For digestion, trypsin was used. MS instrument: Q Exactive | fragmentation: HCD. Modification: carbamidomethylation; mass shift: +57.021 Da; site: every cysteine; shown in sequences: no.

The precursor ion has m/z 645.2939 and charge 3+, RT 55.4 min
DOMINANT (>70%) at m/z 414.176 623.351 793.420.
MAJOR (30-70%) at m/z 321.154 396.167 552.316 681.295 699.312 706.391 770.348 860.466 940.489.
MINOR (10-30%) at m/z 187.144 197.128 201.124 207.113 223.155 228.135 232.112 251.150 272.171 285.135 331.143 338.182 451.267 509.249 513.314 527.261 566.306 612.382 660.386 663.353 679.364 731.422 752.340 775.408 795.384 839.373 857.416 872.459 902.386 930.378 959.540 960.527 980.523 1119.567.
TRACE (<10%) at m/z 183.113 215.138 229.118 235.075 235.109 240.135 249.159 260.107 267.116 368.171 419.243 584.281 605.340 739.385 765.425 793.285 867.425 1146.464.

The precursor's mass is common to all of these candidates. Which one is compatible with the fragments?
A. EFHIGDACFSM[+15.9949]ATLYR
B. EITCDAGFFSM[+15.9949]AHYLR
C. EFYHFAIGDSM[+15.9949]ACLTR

A, i.e. EFHIGDACFSM[+15.9949]ATLYR. Matched b and y fragment ions: 11 for A, 1 for B and 0 for C.

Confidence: high, 99%
Peak labels: {"b3": 414.176, "y5": 623.351, "y7-CH4SO": 793.420, "y6-CH4SO": 706.391, "y4": 552.316, "b3-H2O": 396.167, "b7": 770.348, "b6-H2O": 681.295, "y2-NH3": 321.154, "y8-CH4SO": 940.489, "b6": 699.312, "y3": 451.267, "b4": 527.261, "y2": 338.182, "b8": 930.378, "int. HI-CO": 223.155, "b4-H2O": 509.249, "y7": 857.416, "b7-H2O": 752.340, "int. HI": 251.150, "a8": 902.386, "int. TL-CO": 187.144, "int. FS-CO": 207.113, "int. TL-H2O": 197.128, "int. FH": 285.135, "int. SM[+15.9949]": 235.075, "y5-H2O": 605.340, "int. TL": 215.138, "b10-H2O": 1146.464, "int. FS": 235.109, "b5": 584.281}